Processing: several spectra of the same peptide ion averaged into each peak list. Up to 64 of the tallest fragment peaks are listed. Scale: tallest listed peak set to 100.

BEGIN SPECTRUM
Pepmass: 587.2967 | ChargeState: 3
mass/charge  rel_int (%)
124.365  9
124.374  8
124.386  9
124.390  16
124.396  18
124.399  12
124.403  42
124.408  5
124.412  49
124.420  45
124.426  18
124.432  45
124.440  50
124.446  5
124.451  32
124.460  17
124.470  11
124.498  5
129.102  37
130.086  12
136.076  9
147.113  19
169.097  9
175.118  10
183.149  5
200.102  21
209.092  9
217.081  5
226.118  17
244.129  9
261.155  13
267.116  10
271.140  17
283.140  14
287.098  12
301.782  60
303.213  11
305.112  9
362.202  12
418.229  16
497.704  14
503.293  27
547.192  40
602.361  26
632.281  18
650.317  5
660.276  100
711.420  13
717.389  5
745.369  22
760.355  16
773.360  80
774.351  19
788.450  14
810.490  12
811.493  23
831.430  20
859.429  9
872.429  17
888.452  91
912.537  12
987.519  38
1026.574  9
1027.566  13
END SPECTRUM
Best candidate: DRDC[Carbamidomethyl]LIVGGGDVAERK
P(correct): 99%
Lower-ranked matches: none close
Chemical formula: C71H122N24O26S
Theoretical neutral mass: 1758.8683 Da
Backbone bonds with an ion: 10 of 15
Taxon: Escherichia coli
Order not fixed by the main ion series: D1-C4, A13-E14
Fragment annotation:
129.10 → y_1-18
130.09 → y_1-17
147.11 → y_1
271.14 → int. VGGG
287.10 → int. GGGD
303.21 → y_2
503.29 → y_4
547.19 → b_4
602.36 → y_5
632.28 → a_5
660.28 → b_5
717.39 → y_6
745.37 → a_6
773.36 → b_6
774.35 → b_6 M+1
831.43 → y_8
872.43 → b_7
888.45 → y_9
987.52 → y_10

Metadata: The sample originates from Escherichia coli. The data were collected using HCD fragmentation.